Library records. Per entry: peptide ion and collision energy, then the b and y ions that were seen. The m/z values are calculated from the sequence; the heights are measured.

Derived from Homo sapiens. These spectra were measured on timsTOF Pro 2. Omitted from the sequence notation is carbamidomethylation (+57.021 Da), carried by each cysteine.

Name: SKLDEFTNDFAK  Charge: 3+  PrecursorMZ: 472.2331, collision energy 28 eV
{216.134, 13.9}[b2] {218.150, 25.2}[y2]
{287.148, 25.5}[b5(2+)] {329.218, 20.0}[b3]
{348.172, 18.4}[y6(2+)] {365.218, 24.8}[y3]
{444.245, 28.5}[b4] {480.245, 27.2}[y4]
{525.741, 23.1}[b9(2+)] {573.288, 64.8}[b5]
{594.288, 100.0}[y5] {695.336, 66.5}[y6]
{720.356, 29.7}[b6] {821.404, 16.1}[b7]
{842.404, 24.7}[y7] {1050.474, 16.0}[b9]

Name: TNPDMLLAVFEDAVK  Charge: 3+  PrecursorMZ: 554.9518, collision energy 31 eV
{428.178, 100.0}[b4] {672.302, 59.2}[b6]
{708.356, 57.8}[y6] {724.379, 59.7}[y13(2+)]
{785.386, 41.2}[b7] {807.425, 77.7}[y7]
{878.462, 76.3}[y8] {991.546, 49.3}[y9]

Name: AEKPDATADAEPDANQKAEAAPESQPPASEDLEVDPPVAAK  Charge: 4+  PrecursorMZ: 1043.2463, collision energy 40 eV
{582.361, 54.2}[y6] {697.388, 55.3}[y7]
{713.346, 51.1}[b7] {796.456, 100.0}[y8]
{817.917, 95.3}[y16(2+)] {912.424, 56.3}[b18(2+)]
{925.463, 64.7}[y18(2+)] {925.499, 66.8}[y9]
{970.448, 86.9}[b10] {1012.464, 84.7}[b20(2+)]
{1047.982, 81.1}[b21(2+)] {1153.610, 56.3}[y11]
{1204.546, 58.4}[b24(2+)] {1268.575, 95.3}[b25(2+)]
{1496.650, 32.6}[b15] {1566.697, 21.6}[b31(2+)]
{1634.827, 26.3}[y16]

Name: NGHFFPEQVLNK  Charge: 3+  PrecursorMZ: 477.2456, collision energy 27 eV
{309.131, 58.0}[b3] {374.240, 59.5}[y3]
{456.199, 81.5}[b4] {473.308, 55.9}[y4]
{601.367, 100.0}[y5] {603.267, 79.0}[b5]
{700.320, 21.5}[b6] {730.409, 47.2}[y6]
{827.462, 42.6}[y7] {829.363, 48.7}[b7]
{957.421, 59.0}[b8]

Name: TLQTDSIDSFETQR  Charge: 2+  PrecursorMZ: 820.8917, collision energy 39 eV
{343.198, 86.2}[b3] {404.225, 34.1}[y3]
{444.245, 51.7}[b4] {533.268, 60.4}[y4]
{559.272, 62.5}[b5] {646.304, 56.1}[b6]
{680.336, 50.9}[y5] {759.388, 11.6}[b7]
{767.368, 57.3}[y6] {874.415, 38.8}[b8]
{882.395, 100.0}[y7] {961.447, 53.9}[b9]
{995.479, 38.4}[y8] {1082.511, 43.1}[y9]
{1197.538, 26.7}[y10] {1298.586, 32.3}[y11]

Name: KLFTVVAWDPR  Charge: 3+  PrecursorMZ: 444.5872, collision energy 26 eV
{272.172, 91.0}[y2] {387.199, 78.9}[y3]
{490.302, 75.0}[b4] {573.278, 73.7}[y4]
{589.371, 78.9}[b5] {644.315, 100.0}[y5]
{688.439, 63.5}[b6] {743.383, 94.9}[y6]

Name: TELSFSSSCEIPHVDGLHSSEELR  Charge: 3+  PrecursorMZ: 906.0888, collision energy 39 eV
{231.098, 65.5}[b2] {344.182, 100.0}[b3]
{431.214, 63.8}[b4] {514.262, 15.5}[y9(2+)]
{578.282, 34.1}[b5] {633.320, 54.7}[y5]
{665.314, 59.0}[b6] {720.352, 27.1}[y6]
{738.365, 79.3}[y13(2+)] {752.346, 51.3}[b7]
{787.861, 58.2}[b14(2+)] {794.908, 79.7}[y14(2+)]
{857.411, 38.4}[y7] {859.429, 59.0}[y15(2+)]
{939.444, 88.8}[y16(2+)] {982.960, 54.7}[y17(2+)]
{1026.476, 6.5}[y18(2+)] {1027.517, 52.1}[y9]
{1069.992, 38.8}[y19(2+)] {1128.451, 38.8}[b10]
{1142.544, 29.7}[y10] {1143.526, 53.9}[y20(2+)]
{1187.042, 67.2}[y21(2+)] {1215.032, 48.7}[b22(2+)]
{1241.612, 31.9}[y11] {1243.584, 61.2}[y22(2+)]

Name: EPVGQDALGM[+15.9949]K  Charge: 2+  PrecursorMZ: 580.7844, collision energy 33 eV
{326.171, 59.3}[b3] {351.170, 98.9}[y3]
{383.193, 70.1}[b4] {511.251, 87.0}[b5]
{535.291, 100.0}[y5] {650.318, 72.3}[y6]
{697.315, 64.4}[b7] {778.376, 55.9}[y7]
{835.398, 48.0}[y8] {867.421, 44.6}[b9]
{934.466, 55.9}[y9] {1031.519, 52.5}[y10]